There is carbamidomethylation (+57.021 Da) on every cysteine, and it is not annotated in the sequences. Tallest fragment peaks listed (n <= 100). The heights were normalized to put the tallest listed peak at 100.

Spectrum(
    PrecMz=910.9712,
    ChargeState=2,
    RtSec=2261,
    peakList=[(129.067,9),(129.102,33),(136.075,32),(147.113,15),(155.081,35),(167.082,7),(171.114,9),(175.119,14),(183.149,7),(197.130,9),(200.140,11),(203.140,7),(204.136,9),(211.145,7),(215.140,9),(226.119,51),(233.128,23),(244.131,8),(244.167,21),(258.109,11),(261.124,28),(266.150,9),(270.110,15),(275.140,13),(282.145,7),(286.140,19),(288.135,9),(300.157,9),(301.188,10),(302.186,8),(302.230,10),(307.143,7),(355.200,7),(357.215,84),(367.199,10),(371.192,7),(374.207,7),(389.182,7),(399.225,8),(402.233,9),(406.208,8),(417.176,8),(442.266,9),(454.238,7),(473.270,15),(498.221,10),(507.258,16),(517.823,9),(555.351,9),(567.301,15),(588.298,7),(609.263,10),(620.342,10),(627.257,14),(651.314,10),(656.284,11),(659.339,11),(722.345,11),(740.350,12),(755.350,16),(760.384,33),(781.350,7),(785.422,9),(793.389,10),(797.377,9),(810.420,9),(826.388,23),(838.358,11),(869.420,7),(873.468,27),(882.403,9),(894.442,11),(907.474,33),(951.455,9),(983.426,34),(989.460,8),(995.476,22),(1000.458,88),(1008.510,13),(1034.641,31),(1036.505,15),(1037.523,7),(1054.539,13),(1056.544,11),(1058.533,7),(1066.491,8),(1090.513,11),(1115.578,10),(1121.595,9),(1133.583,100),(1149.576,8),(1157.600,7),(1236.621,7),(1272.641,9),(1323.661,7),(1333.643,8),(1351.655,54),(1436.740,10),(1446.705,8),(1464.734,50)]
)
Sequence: VADALTTAAGHLDDLPGAL
Chance of being right: 0.98
Mods: none; Chemical formula: C79H129N21O28; Theoretical neutral mass: 1819.9316 Da; Precursor error: -2.1 ppm; Intensity explained: 19%; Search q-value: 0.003; Precursor neutral mass: 1819.928 Da; Termini: one end was not made by the enzyme; Order taken from the database: V1-A2, A4-T7, A8-H11, P16-G17, A18-L19
Assigned peaks: 171.114 -> b2, 203.140 -> y2, 286.140 -> b3, 357.215 -> y4, 1008.510 -> b11, 1121.595 -> b12, 1149.576 -> y12, 1236.621 -> b13, 1323.661 -> a14, 1333.643 -> b14-H2O, 1351.655 -> b14, 1436.740 -> a15, 1446.705 -> b15-H2O, 1464.734 -> b15

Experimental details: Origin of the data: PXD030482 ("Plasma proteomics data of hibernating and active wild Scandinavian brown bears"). The analysed material came from Ursus arctos arctos. Experimental condition: material: blood plasma (EDTA); extract: 50K MWCO filter permeate. Proteins were cut into peptides with trypsin. Run on Q Exactive HF, fragmented with HCD.